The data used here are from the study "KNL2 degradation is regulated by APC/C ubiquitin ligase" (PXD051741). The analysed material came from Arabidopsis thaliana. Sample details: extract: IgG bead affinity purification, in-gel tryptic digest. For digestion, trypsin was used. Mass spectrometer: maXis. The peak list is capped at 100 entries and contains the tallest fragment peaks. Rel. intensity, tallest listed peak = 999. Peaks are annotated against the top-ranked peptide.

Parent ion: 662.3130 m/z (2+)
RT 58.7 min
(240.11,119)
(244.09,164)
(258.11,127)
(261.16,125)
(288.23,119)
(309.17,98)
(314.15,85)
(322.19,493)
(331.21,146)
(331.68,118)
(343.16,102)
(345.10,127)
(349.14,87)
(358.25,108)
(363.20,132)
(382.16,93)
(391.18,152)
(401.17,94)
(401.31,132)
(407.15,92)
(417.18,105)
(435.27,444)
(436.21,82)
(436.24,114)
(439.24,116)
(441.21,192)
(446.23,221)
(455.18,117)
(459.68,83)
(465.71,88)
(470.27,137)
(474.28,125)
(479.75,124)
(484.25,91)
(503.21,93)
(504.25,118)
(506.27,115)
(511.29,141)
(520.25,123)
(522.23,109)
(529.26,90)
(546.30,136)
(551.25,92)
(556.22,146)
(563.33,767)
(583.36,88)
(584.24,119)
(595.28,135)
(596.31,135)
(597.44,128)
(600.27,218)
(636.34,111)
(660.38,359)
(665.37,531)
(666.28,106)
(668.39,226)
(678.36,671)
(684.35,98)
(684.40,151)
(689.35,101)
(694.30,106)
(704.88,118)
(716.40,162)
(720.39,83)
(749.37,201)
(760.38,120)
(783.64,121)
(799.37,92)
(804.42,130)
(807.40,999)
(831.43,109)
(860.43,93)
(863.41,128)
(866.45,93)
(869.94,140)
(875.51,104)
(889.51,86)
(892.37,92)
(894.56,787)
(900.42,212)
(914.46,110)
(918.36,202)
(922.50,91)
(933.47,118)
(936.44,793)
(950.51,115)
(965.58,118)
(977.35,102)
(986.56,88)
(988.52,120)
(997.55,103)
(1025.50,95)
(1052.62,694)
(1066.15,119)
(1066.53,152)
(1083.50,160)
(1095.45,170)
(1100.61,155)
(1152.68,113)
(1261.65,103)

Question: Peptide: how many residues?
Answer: Residue count: 10.

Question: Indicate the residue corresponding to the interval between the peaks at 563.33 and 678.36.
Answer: The difference is 115.03, which corresponds to aspartate (D), residue mass 115.03.

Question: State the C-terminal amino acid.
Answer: Arginine (R).

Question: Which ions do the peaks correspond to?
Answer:
322.19  y2 +FR
435.27  y3 +I
563.33  y4 +Q
678.36  y5 +D
807.40  y6 +E
936.44  y7 +E
546.30  y4-17
504.25  DQIF internal

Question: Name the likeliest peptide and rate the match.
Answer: (pyro)-QYLEEDQIFR
P(correct): 0.99
Alternative assignments: -

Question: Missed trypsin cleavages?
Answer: There are none.

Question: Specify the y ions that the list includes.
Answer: y2, y3, y4, y5, y6 and y7.

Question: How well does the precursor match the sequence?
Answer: Theoretical m/z 662.3144; mass error -2.1 ppm.